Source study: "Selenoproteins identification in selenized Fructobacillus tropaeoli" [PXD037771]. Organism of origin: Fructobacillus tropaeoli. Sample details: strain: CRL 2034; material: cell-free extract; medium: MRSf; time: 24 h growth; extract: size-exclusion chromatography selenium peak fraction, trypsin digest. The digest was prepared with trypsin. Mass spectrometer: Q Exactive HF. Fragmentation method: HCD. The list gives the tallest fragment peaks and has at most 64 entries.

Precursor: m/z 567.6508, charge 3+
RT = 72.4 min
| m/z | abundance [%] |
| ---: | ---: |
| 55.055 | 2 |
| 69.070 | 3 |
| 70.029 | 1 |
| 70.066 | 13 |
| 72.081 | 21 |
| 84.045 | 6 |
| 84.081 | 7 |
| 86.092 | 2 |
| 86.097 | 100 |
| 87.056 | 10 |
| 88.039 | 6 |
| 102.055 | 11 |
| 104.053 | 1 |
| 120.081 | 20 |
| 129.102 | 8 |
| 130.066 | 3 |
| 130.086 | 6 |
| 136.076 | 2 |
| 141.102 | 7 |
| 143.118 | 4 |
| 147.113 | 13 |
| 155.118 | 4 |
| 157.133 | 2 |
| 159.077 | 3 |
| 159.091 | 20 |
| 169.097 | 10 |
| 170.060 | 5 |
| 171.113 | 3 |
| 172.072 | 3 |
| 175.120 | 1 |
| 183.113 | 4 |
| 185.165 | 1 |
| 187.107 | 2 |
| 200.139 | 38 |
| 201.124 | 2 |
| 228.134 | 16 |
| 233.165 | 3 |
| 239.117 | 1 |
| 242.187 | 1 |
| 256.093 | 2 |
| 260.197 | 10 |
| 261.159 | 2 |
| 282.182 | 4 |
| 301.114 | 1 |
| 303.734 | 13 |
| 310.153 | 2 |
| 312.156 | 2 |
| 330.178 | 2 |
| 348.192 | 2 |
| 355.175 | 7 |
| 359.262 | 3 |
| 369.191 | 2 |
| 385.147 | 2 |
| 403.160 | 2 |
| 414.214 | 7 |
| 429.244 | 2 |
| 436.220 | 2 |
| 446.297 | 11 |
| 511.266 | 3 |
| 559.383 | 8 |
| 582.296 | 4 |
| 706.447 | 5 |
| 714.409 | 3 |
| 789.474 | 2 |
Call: NIWPALGNEFISVIK
Confidence in the match: almost certain
Not ruled out: none in contention
Chemical formula: C81H125N19O21 | Monoisotopic mass: 1699.9297 Da | Intensity explained: 84% | Bond coverage: 9 of 14 | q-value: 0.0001
Peak identities: {"imm(P)": 70.066, "imm(V)": 72.081, "imm(E-18)": 84.045, "imm(K-17)": 84.081, "imm(L/I)": 86.097, "a1": 87.056, "imm(E)": 102.055, "imm(F)": 120.081, "y1-18": 129.102, "y1-17": 130.086, "internal PA-28": 141.102, "internal LG-28": 143.118, "y1": 147.113, "imm(W)": 159.091, "internal PA": 169.097, "internal LG": 171.113, "internal GN": 172.072, "internal IS-18": 183.113, "internal SV": 187.107, "a2": 200.139, "internal IS": 201.124, "b2": 228.134, "internal FI-28": 233.165, "y2-18": 242.187, "y2": 260.197, "internal FI": 261.159, "internal PAL": 282.182, "internal GNE": 301.114, "internal FIS-18": 330.178, "internal FIS": 348.192, "internal WPA": 355.175, "y3": 359.262, "b3": 414.214, "y4": 446.297, "b4": 511.266, "y5": 559.383, "y6": 706.447}